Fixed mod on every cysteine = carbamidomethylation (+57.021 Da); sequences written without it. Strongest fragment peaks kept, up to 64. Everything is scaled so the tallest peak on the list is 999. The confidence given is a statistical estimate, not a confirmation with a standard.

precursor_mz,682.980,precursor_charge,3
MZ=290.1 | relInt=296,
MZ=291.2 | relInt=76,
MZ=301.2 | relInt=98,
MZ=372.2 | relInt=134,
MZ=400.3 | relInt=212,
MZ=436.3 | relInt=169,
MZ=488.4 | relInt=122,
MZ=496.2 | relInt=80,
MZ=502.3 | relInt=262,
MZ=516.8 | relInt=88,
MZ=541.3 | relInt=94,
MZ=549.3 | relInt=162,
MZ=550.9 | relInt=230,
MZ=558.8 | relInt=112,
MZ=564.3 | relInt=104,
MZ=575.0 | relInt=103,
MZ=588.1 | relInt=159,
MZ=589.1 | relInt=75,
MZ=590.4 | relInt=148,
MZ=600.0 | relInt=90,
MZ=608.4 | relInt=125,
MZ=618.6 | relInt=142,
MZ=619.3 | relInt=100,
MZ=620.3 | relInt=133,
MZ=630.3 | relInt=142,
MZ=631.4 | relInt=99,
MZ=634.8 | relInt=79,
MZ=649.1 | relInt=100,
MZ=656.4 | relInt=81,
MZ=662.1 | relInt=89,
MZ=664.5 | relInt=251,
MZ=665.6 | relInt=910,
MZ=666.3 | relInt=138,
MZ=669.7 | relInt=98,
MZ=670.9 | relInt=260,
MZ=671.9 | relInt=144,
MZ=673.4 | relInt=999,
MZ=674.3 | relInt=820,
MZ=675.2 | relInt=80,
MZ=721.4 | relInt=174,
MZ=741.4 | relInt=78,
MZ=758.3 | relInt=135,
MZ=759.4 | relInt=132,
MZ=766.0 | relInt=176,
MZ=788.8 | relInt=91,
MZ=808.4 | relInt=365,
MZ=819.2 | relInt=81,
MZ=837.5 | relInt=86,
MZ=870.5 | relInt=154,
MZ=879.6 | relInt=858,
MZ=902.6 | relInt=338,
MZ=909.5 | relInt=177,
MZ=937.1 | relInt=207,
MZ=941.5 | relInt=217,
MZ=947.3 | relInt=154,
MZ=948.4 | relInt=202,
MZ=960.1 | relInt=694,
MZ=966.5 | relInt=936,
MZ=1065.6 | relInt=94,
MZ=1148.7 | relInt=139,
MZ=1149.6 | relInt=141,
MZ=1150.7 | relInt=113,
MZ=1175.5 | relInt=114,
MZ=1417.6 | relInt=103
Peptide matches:
- KDSGEWEDIDIEKPDDR (confidence 99%)
Mods: none
Molecular formula: C86H131N23O35
Intensity explained: 31%
Cleavages seen: 10 of 16
Observed mass: 2045.918 Da
Residues whose order the peaks leave open: S3-E5, W6-E7, I9-D10, I11-E12, P14-D15
Annotation:
b15^2: 879.6
y16^2: 960.1
y15^2: 902.6
y2: 290.1
y4: 502.3
y9^2: 550.9
b16^2: 937.1
y12^2: 766.0
b10^2: 588.1
b8: 947.3
b15-18^2: 870.5
y5: 630.3
y10^2: 608.4
b10: 1175.5
b12: 1417.6
y16-17^3: 634.8
y6-18: 741.4

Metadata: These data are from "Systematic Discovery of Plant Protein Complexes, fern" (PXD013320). The sample was sourced from Ceratopteris richardii. Sample conditions: run type: fraction series; material: frond extract; extract: native extract, size exclusion chromatography. Cleavage enzyme: trypsin. Measurements were performed with Orbitrap Fusion as the instrument. Fragment tolerance: 0.5 m/z.